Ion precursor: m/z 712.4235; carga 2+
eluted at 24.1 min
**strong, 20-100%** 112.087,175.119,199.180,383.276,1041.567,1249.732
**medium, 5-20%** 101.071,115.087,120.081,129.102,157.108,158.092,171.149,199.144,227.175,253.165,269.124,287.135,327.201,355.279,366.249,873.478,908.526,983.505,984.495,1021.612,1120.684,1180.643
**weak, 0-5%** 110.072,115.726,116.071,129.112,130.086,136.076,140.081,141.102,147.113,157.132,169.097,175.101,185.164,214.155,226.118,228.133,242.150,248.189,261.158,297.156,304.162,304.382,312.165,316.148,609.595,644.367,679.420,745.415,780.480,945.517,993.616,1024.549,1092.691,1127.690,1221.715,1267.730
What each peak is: 175.119 (y1 +R) | 304.162 (y2 +E) | 644.367 (y5 +QLV) | 745.415 (y6 +T) | 873.478 (y7 +Q) | 1041.567 (y9 +PA) | 227.175 (b2 +LL) | 383.276 (b3 +R) | 679.420 (b6 +PAQ) | 780.480 (b7 +T) | 908.526 (b8 +Q) | 1021.612 (b9 +L) | 1120.684 (b10 +V) | 1249.732 (b11 +E) | 157.108 (y1-H2O) | 158.092 (y1-NH3) | 287.135 (y2-NH3) | 1024.549 (y9-NH3) | 1180.643 (y10-NH3) | 366.249 (b3-NH3) | 199.180 (a2) | 355.279 (a3) | 993.616 (a9) | 1092.691 (a10) | 141.102 (internal-PA-CO) | 169.097 (internal-PA) | 214.155 (internal-QL-CO) | 242.150 (internal-QL) | 297.156 (internal-PAQ) | 101.071 (Imm-Q) | 112.087 (Imm-R-NH3) | 129.112 (Imm-R)
Best candidate: LLRPAQTQLVER, 99%
Mods: none
Elemental formula: C62H110N20O18
Calculated mass: 1422.8307 Da
Precursor mass error: +1.2 ppm
Share of listed intensity explained: 73%
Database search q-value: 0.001
Order not shown by the fragments: P4-A5

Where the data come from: The sample was sourced from Prorocentrum donghaiense. Trypsin digestion, Strata-X C18 desalting, high-pH reversed-phase fractionation into 10 fractions, each analysed twice by nano-LC-MS/MS on a Q Exactive HF, data-dependent top-30 acquisition, label-free. Sample conditions: material: cells (field phytoplankton); setting: coastal sea, dinoflagellate bloom area; extract: tryptic peptides, high-pH reversed-phase fraction. Digestion: trypsin. Which instrument and fragmentation? Q Exactive HF and HCD.